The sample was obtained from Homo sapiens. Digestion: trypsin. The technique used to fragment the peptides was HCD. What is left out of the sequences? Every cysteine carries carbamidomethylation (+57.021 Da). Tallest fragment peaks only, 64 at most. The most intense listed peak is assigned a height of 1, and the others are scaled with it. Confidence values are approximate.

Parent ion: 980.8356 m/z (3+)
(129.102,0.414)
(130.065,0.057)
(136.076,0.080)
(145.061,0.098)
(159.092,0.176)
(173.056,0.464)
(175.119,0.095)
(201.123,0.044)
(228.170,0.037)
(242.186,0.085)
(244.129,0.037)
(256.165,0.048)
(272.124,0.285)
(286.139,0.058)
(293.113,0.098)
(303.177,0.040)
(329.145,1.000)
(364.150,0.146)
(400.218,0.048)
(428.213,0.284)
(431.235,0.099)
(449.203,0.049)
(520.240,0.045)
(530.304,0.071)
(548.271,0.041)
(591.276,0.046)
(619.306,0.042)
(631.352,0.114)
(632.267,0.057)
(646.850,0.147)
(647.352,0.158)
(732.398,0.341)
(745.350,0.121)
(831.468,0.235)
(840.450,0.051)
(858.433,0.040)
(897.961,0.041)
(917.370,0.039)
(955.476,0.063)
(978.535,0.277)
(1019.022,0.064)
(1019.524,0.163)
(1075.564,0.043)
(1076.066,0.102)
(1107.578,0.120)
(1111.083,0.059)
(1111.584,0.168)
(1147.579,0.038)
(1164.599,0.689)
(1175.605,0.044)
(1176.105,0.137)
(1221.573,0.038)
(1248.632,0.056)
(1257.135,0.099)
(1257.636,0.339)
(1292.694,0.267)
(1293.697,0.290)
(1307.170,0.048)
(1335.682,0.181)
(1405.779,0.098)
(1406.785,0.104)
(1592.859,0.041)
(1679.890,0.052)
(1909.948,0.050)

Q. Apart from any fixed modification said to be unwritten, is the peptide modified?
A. Yes, the peptide carries carbamylation on the N-terminus.

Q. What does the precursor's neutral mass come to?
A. 2939.485 Da, which is the difference m/z − 1.00728 multiplied by 3.

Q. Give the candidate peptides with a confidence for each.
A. (carb)-EVGVYEALKDDSWLKGEFVTTVQQR
Certainty: 0.99

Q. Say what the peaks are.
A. 136.08 (Y immonium), 145.06 (a1), 159.09 (W immonium), 173.06 (b1), 175.12 (y1), 201.12 (internal VT), 242.19 (internal LK), 244.13 (a2), 256.17 (internal VGV), 272.12 (b2), 293.11 (internal YE), 303.18 (y2), 329.15 (b3), 364.15 (internal YEA), 400.22 (a4), 428.21 (b4), 431.24 (y3), 449.20 (internal GVYE), 530.30 (y4), 591.28 (b5), 631.35 (y5), 646.85 (y11^2+), 647.35 (y11^2+ 13C), 732.40 (y6), 831.47 (y7), 978.54 (y8), 1019.02 (y17^2+), 1075.56 (y18^2+), 1076.07 (y18^2+ 13C), 1107.58 (y9), 1111.08 (y19^2+), 1164.60 (y10), 1175.61 (y20^2+), 1248.63 (y21-NH3^2+), 1257.14 (y21^2+), 1292.69 (y11), 1293.70 (y11 13C), 1405.78 (y12), 1406.79 (y12 13C)